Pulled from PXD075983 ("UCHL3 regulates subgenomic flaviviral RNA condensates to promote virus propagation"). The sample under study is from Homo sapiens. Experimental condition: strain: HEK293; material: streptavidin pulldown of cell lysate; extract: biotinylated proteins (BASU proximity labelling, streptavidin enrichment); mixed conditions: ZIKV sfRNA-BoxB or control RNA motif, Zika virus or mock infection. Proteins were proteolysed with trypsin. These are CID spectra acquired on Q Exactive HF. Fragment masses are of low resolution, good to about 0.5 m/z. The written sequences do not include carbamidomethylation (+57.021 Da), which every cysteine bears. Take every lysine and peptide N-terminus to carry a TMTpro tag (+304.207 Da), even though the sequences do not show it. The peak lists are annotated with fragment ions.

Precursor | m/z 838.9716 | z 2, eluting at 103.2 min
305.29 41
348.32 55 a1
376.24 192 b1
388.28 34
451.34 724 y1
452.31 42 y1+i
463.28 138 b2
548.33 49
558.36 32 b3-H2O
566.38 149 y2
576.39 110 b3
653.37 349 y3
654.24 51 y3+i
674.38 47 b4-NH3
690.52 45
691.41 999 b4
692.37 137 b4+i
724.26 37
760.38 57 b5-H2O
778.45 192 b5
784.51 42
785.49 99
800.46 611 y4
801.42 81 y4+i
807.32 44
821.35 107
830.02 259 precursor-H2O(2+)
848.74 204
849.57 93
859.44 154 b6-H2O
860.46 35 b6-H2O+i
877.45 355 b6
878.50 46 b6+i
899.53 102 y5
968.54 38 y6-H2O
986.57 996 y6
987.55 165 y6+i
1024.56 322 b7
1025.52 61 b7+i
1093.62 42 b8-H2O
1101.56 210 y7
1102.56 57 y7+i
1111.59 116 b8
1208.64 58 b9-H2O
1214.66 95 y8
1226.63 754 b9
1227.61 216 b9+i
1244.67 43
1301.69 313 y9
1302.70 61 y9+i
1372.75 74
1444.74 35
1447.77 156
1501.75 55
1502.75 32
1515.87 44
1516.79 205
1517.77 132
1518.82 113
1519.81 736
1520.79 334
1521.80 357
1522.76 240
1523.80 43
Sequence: ASLDSVFSDK
Certainty: 99%
PTMs: only the fixed ones | Mass error: +0.5 ppm | Share of listed intensity explained: 71% | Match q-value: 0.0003 | Protein: Lysine-specific demethylase RSBN1L (RSBN1L, Q6PCB5) | Organism: Homo sapiens